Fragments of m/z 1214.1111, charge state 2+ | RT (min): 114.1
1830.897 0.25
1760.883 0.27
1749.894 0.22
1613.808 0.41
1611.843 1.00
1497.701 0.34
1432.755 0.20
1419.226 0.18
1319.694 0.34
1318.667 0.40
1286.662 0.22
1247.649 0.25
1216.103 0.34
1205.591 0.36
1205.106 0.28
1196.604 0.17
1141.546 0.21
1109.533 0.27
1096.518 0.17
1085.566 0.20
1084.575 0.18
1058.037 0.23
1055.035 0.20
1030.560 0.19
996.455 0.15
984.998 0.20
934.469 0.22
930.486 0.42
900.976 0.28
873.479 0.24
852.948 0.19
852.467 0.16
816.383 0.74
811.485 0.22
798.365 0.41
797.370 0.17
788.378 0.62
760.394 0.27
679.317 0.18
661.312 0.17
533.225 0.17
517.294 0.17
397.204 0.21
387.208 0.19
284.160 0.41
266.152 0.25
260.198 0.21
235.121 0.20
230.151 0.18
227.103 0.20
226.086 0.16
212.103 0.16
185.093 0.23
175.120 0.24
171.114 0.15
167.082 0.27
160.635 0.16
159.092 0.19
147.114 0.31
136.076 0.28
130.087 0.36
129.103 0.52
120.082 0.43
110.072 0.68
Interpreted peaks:
y14	1611.843
b7	816.383
imm. H	110.072
a7	788.378
y1-H2O	129.103
y8	930.486
b3	284.160
b7-H2O	798.365
y1-NH3	130.087
parent-NH3^2	1205.591
b13	1497.701
y1	147.114
parent-H2O^2	1205.106
imm. Y	136.076
b2-H2O	167.082
y6	760.394
b3-H2O	266.152
y7	873.479
b2	185.093
y11	1286.662
b10	1141.546
y2	260.198
int PE	227.103
int HP	235.121
imm. W	159.092
b6	679.317
y4	517.294
b6-H2O	661.312
int VA	171.114
Suggested sequence: PSVMYTHPEVAWVGLNEEQLK
ID confidence: 99%
Modifications: none | Molecular formula: C110H167N27O33S | Calculated mass: 2426.1940 Da | Precursor error: +5.6 ppm | Bonds covered: 11 of 20 | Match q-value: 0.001 | Taxon: Candida albicans | Observed mass: 2426.208 Da | Peptide ends: one end was not made by the enzyme | Order not shown by the fragments: P1-S2, M4-T6, P8-V10, A11-V13, N16-E17, E18-Q19

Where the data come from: Sample species: Candida albicans. The sample: material: isolated mitochondria; extract: FASP trypsin digest. The digest was prepared with trypsin. Spectra were recorded on LTQ Orbitrap Elite using HCD fragmentation.